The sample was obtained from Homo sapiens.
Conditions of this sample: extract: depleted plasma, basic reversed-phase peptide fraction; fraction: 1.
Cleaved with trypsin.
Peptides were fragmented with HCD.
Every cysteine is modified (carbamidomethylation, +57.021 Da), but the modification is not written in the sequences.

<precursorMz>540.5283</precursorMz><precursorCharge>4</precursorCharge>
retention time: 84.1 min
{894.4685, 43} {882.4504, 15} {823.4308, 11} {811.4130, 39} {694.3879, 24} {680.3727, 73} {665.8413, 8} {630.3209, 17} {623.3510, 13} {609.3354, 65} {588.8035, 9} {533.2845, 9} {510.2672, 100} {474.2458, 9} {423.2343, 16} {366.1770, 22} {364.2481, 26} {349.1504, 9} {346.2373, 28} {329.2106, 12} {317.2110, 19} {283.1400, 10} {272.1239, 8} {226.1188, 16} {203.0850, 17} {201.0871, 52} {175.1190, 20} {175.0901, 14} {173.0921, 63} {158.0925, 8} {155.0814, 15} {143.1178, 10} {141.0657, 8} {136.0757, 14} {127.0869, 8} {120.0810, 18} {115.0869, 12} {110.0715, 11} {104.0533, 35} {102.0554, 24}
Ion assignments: 175.1190: y1+ +R, 423.2343: y3+ +TF, 510.2672: y4+ +S, 609.3354: y5+ +V, 680.3727: y6+ +A, 811.4130: y7+ +M, 882.4504: y8+ +A, 201.0871: b2+ +AE, 272.1239: b3+ +A, 823.4308: b8+, 894.4685: b9+ +A, 588.8035: b12++ +PQG, 158.0925: y1-NH3+, 630.3209: b13-H2O++, 665.8413: b14-H2O++, 173.0921: a2+, 175.0901: int(AM-CO), 203.0850: int(AM), 226.1188: int(PQ), 283.1400: int(PQG), 102.0554: imm. E, 104.0533: imm. M, 110.0715: imm. H, 120.0810: imm. F
Putative peptide: AEATTLHVAPQGTAMAVSTFR
Confidence: almost certain, 99%
Molecular formula: C93H151N27O30S; Monoisotopic mass: 2158.0841 Da; Cleavages seen: 12 of 20; Organism: Homo sapiens; Measured neutral mass: 2158.084 Da; Order not shown by the fragments: A1-E2, T4-V8, P10-G12, T19-F20